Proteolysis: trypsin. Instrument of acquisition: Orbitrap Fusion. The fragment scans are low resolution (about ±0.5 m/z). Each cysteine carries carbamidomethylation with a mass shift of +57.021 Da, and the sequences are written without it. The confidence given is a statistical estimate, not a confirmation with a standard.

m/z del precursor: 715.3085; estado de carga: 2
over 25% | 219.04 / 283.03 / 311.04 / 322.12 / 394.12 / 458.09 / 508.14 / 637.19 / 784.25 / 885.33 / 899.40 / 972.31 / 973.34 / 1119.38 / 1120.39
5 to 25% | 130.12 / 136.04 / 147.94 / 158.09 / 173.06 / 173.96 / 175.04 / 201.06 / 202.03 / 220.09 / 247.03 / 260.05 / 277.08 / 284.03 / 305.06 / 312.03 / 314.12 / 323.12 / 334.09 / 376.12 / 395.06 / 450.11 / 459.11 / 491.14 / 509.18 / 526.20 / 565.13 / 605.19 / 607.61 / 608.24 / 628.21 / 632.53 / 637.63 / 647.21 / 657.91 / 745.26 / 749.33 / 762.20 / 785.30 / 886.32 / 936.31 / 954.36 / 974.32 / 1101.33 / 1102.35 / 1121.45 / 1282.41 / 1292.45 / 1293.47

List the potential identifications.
{"M[Oxidation]YFSTFEGEFR": "confident"}

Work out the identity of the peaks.
136.04 [immonium Y] | 158.09 [y1-17] | 175.04 [y1] | 283.03 [a2] | 305.06 [y2-17] | 311.04 [b2] | 322.12 [y2] | 458.09 [b3] | 459.11 [b3 iso1] | 491.14 [y4-17] | 508.14 [y4] | 509.18 [y4 iso1] | 628.21 [b5-18] | 637.19 [y5] | 784.25 [y6] | 785.30 [y6 iso1] | 885.33 [y7] | 886.32 [y7 iso1] | 954.36 [y8-18] | 972.31 [y8] | 973.34 [y8 iso1] | 1101.33 [y9-18] | 1119.38 [y9] | 1120.39 [y9 iso1] | 1282.41 [y10]

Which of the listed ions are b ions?
b2 and b3.

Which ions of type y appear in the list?
y1, y2, y4, y5, y6, y7, y8, y9 and y10.

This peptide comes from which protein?
Proton-translocating NADH-quinone oxidoreductase, chain L (Tery_0660, Q118H5), residues 449 to 459.